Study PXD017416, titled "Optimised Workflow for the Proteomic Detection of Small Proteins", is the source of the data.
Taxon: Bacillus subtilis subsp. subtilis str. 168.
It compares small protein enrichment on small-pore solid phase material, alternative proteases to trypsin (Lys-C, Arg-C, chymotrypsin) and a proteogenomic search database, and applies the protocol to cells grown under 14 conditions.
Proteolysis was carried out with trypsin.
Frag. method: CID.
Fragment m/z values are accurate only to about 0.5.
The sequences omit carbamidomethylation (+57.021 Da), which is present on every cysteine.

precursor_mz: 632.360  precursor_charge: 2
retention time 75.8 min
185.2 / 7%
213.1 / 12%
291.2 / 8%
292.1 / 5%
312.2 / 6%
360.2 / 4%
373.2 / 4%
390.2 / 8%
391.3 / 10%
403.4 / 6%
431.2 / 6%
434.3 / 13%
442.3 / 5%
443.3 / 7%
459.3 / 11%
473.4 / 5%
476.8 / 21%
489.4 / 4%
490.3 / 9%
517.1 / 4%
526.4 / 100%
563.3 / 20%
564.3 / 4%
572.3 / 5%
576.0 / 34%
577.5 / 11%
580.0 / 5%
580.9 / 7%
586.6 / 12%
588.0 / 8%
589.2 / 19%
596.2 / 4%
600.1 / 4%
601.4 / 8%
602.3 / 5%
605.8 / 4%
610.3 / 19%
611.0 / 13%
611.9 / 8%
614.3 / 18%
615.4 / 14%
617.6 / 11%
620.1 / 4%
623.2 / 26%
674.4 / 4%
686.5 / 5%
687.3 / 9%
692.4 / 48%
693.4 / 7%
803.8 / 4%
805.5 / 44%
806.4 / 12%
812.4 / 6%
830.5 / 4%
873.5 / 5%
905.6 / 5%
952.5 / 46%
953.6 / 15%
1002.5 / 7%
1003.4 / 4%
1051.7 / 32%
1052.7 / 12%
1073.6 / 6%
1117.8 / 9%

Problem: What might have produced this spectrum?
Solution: {"IVVFIEEMRK": "firm"}

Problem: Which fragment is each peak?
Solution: 185.2 = a_2, 213.1 = b_2, 312.2 = b_3, 403.4 = y_6 2+, 431.2 = a_4, 434.3 = y_3, 442.3 = b_4-NH3, 459.3 = b_4, 476.8 = y_7 2+, 526.4 = y_8 2+, 563.3 = y_4, 564.3 = y_4 13C, 576.0 = y_9 2+, 623.2 = prec-H2O 2+, 674.4 = y_5-H2O, 692.4 = y_5, 693.4 = y_5 13C, 805.5 = y_6, 806.4 = y_6 13C, 830.5 = b_7, 952.5 = y_7, 953.6 = y_7 13C, 1051.7 = y_8, 1052.7 = y_8 13C

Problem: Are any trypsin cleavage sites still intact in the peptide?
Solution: 1, located after R9.

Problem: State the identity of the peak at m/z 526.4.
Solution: Ion: y_8 2+. m/z: 526.4. Corresponds to the last 8 residues (VFIEEMRK), charge 2+.

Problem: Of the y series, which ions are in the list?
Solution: y3, y4, y5, y6, y7, y8 and y9.